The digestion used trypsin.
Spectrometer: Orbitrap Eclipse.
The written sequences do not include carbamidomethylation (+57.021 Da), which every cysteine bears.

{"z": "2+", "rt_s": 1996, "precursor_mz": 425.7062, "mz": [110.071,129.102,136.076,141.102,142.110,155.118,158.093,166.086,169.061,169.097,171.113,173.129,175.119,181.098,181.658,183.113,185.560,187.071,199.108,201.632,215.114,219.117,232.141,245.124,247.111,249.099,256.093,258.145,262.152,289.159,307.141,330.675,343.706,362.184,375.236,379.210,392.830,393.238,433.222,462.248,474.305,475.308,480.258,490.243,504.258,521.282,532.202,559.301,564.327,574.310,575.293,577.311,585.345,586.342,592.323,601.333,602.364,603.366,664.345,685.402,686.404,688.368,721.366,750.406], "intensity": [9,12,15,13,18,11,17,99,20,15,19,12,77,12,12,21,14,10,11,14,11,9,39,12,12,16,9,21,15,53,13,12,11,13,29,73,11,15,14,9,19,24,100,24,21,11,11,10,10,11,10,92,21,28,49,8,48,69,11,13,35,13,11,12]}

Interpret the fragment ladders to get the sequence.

The 2+ precursor ion, m/z 425.7062, has neutral mass 849.398 Da.

Reading the y ions from the C-terminus, with water plus a proton (19.018) as the start:
y1 175.119: +156.101 = R
y2 232.141: +57.022 = G
y3 379.210: +147.069 = F
y4 480.258: +101.048 = T
y5 577.311: +97.053 = P
y6 664.345: +87.034 = S
y7 721.366: +57.021 = G
Taking the last y ion from MH+ leaves 129.04 = E

Record: peptide EGSPTFGR, matched; mass 849.398 Da, calculated.

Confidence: almost certain, 99%
Peak identities: 175.119 y1 | 232.141 y2 | 379.210 y3 | 480.258 y4 | 577.311 y5 | 289.159 y5^2+ | 664.345 y6 | 721.366 y7 | 187.071 b2 | 158.093 y1-NH3 | 215.114 y2-NH3 | 362.184 y3-NH3 | 462.248 y4-H2O | 559.301 y5-H2O | 169.061 b2-H2O | 256.093 b3-H2O